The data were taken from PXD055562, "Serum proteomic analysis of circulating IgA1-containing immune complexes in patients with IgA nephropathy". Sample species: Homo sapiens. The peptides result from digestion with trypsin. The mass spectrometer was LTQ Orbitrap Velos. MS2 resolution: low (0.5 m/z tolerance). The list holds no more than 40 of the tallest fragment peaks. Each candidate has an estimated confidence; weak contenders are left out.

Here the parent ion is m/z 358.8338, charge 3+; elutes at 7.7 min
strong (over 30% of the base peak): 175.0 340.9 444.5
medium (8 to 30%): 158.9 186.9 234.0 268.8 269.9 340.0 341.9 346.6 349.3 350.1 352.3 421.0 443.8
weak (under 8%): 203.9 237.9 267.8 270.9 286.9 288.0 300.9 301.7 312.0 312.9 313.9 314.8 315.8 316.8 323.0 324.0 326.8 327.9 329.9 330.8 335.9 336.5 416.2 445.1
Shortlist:
#1 SVIHCDADSK, probability 75%
Neutral mass: 1073.480 Da
Peaks accounted for: a2 158.9 | y3^2 175.0 | b2 186.9 | y2 234.0 | b8^2 421.0 | y8^2 444.5